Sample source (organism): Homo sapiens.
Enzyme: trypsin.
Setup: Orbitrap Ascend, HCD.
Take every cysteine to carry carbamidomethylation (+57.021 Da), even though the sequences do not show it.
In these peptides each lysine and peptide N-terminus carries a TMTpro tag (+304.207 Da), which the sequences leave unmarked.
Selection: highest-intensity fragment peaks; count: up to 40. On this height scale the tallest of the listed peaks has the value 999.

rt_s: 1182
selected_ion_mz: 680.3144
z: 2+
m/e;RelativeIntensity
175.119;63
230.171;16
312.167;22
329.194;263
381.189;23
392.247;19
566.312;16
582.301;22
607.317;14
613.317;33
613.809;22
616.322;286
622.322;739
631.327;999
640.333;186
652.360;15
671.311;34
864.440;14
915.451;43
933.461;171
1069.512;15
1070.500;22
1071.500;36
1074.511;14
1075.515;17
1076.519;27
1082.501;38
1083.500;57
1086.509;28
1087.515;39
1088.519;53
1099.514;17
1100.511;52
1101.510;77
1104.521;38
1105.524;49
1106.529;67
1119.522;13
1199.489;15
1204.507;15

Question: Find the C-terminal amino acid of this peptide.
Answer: The residue is arginine (R).

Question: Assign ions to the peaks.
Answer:
m/z 175.119: y1
m/z 329.194: y3
m/z 392.247: b1
m/z 566.312: b3
m/z 864.440: b6
m/z 312.167: y3-NH3
m/z 582.301: y6-H3PO4
m/z 933.461: b7-H3PO4
m/z 631.327: p-H3PO4^2
m/z 671.311: p-H2O^2

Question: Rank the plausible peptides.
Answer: SSSNPSS(ph)PGR (prob. 98%)

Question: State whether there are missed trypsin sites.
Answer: No.